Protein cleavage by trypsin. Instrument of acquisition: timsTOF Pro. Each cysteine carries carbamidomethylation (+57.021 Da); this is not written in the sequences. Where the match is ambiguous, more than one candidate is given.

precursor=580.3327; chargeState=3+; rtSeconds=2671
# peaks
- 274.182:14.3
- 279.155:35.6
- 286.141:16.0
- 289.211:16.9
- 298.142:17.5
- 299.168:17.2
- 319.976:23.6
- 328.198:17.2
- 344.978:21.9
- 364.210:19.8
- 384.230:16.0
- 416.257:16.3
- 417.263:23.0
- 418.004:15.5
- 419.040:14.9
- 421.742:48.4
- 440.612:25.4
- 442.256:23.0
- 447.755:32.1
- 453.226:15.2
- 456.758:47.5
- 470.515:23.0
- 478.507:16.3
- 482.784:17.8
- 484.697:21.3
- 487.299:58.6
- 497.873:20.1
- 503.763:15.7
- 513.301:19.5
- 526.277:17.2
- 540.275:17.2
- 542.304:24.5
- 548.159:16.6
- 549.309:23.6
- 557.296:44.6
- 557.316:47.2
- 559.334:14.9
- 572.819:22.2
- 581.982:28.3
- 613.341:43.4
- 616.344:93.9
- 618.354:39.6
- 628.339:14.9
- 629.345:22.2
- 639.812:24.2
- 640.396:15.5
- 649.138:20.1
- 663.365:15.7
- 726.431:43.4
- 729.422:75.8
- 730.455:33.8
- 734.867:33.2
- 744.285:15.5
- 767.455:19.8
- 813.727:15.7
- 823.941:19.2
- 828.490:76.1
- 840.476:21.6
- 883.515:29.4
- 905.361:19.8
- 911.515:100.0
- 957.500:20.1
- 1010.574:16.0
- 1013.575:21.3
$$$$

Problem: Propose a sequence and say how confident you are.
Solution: RNLTGAINAVIEAAGLR, 99%

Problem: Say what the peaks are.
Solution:
y_3-17	328.198
b_3	384.230
y_4	416.257
y_5	487.299
b_5	542.304
b_6	613.341
y_6	616.344
b_7	726.431
y_7	729.422
y_8	828.490
b_8	840.476
a_9	883.515
b_9	911.515
b_10	1010.574
y_10	1013.575

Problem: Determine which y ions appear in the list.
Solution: y4, y5, y6, y7, y8 and y10.

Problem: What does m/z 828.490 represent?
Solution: That peak, m/z 828.490, is y_8: the last 8 residues (VIEAAGLR), charge 1+.